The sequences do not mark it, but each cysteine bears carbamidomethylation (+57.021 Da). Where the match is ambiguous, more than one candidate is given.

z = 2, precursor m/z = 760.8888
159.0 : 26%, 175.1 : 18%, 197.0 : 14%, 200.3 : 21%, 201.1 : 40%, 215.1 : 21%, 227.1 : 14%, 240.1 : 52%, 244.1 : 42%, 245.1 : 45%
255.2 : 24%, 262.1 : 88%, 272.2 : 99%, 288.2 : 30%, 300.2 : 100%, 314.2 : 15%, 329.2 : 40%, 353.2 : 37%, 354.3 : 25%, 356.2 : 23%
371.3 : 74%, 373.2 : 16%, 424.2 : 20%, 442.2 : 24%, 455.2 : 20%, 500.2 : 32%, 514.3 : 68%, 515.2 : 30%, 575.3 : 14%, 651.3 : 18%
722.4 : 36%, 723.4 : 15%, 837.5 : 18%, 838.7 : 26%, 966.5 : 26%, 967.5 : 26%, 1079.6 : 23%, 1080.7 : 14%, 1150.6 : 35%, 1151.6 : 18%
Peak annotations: y1 (175.1) | y2 (288.2) | y4 (514.3) | y5 (651.3) | y6 (722.4) | y7 (837.5) | y8 (966.5) | y9 (1079.6) | y10 (1150.6) | b3 (371.3) | b4 (442.2) | b3-H2O (353.2) | b4-H2O (424.2) | a2 (215.1) | y4 iso1 (515.2) | y6 iso1 (723.4) | y9 iso1 (1080.7) | y10 iso1 (1151.6)
Candidate peptides:
1) ELQALEDAHPELR 99%
Molecular formula: C65H105N19O23; Precursor error: -0.0 ppm; Explained intensity: 40%; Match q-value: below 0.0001; Species: Mycolicibacterium smegmatis; Precursor neutral mass: 1519.763 Da; Stretches of unproven order: E1-Q3, P10-E11

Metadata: organism=Mycolicibacterium smegmatis. The sample: material: whole cells; medium: Middlebrook 7H9; time: mid-exponential phase (OD600 0.8); genotype: wild type. Proteolytic enzyme: trypsin. Acquisition instrument: Orbitrap Fusion. Fragments were measured at unit resolution, so match them within 0.5 m/z.